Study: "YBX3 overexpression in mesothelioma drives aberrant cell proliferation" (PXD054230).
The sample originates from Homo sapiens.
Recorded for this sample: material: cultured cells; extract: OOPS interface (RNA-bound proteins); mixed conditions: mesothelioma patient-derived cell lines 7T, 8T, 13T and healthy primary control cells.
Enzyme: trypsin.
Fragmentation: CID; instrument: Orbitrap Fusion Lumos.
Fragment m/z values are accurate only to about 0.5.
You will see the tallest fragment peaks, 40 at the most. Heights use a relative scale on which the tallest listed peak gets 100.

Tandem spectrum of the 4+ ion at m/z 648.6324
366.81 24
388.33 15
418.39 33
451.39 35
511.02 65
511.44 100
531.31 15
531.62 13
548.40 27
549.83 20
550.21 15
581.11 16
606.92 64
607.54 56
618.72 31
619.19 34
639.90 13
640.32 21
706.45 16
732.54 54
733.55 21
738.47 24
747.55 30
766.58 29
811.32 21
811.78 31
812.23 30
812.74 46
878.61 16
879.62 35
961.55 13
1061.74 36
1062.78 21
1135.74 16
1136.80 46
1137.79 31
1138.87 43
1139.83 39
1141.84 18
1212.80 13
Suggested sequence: (tmtpro)-IGAC(cam)PSAHK(tmtpro)PLLGTEK(tmtpro)
Match confidence: very high
Error: -3.1 ppm
Intensity explained: 32%
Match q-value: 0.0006
Protein match: Prosaposin (PSAP, P07602)
Organism: Homo sapiens
What each peak is:
418.39 → b1
451.39 → y1
511.44 → b9^3
531.31 → y7^2
549.83 → b8^2
581.11 → b11^3
619.19 → b12^3
706.45 → b4
738.47 → y4
747.55 → y8^2
961.55 → b7
1061.74 → y7
1062.78 → y7 iso1